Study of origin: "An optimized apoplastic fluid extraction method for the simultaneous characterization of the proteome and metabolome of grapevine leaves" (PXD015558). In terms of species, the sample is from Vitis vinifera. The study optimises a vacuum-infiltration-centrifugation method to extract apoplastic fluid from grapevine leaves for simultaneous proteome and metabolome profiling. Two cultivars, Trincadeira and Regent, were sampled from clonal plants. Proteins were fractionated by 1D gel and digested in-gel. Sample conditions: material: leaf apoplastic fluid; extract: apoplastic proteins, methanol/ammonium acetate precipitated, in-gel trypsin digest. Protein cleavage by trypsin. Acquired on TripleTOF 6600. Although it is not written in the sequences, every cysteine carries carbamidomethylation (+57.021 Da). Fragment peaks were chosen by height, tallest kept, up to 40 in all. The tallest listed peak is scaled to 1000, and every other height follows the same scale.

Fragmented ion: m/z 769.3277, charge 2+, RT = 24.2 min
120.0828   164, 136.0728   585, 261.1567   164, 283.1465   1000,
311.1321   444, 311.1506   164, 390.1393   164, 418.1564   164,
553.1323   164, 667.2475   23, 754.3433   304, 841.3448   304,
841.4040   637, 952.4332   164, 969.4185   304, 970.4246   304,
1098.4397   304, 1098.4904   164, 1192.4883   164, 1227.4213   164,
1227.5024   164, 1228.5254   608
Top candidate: YFEEQSSNYEGGK, confident, 99%
Modified residues: none | Chemical formula: C67H92N16O26 | Calculated mass: 1536.6369 Da | Explained intensity: 61% | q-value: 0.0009 | Precursor neutral mass: 1536.641 Da | Order not fixed by the main ion series: Y1-F2, S7-E10, G11-K13
Fragment annotation:
m/z 120.0828: Imm-F
m/z 136.0728: Imm-Y
m/z 261.1567: y3+
m/z 283.1465: a2+
m/z 311.1321: b2+
m/z 754.3433: y7+
m/z 841.3448: y8+
m/z 952.4332: y9-NH3+
m/z 969.4185: y9+
m/z 970.4246: y9+ 13C
m/z 1098.4904: y10+
m/z 1227.5024: y11+